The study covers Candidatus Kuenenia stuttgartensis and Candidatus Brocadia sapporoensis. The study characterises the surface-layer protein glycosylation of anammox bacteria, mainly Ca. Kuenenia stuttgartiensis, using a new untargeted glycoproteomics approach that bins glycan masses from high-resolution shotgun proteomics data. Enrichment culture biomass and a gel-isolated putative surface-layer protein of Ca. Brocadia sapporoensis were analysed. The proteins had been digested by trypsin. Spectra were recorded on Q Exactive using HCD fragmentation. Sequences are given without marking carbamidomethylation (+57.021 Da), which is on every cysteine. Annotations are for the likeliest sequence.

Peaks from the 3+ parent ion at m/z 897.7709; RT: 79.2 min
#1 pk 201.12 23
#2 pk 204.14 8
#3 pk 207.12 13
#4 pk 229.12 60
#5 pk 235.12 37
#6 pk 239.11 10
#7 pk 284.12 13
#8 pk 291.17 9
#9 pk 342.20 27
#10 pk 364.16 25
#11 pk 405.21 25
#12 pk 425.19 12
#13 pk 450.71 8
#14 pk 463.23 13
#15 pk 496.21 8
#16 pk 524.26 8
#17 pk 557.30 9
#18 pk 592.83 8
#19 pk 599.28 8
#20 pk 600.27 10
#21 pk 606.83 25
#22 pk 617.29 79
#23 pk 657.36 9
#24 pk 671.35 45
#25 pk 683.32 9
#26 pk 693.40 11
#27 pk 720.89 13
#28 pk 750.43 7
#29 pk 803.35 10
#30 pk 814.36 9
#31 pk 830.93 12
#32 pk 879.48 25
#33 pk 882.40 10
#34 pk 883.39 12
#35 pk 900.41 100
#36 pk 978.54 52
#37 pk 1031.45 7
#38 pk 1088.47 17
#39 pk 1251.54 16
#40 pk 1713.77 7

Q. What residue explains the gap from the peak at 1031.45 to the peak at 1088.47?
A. The gap comes to 57.02. The residue that fits is glycine (G), residue mass 57.02.

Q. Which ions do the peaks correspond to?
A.
m/z 204.14: y2
m/z 291.17: y3
m/z 405.21: y4
m/z 617.29: y6
m/z 803.35: y8
m/z 900.41: y9
m/z 450.71: y9++
m/z 1031.45: y10
m/z 1088.47: y11
m/z 1251.54: y12
m/z 1713.77: y16
m/z 229.12: b2
m/z 342.20: b3
m/z 693.40: b6
m/z 879.48: b7
m/z 978.54: b8
m/z 606.83: b10++
m/z 671.35: b11++
m/z 720.89: b12++
m/z 830.93: b14++
m/z 599.28: y6-H2O
m/z 600.27: y6-NH3
m/z 882.40: y9-H2O
m/z 883.39: y9-NH3
m/z 201.12: a2
m/z 207.12: internal PH-CO
m/z 235.12: internal PH
m/z 239.11: internal TH
m/z 284.12: internal PGE
m/z 364.16: internal PHE
m/z 425.19: internal THW
m/z 463.23: internal VPHE
m/z 496.21: internal PGEPD
m/z 524.26: internal THWV
m/z 683.32: internal PHEVYG

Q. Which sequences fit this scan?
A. VEIITHWVPHEVYGMPGEPDNSGK - 99%

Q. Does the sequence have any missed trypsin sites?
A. Missed cleavages: none.

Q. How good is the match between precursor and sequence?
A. The computed m/z is 897.7672; the error is therefore +4.1 ppm.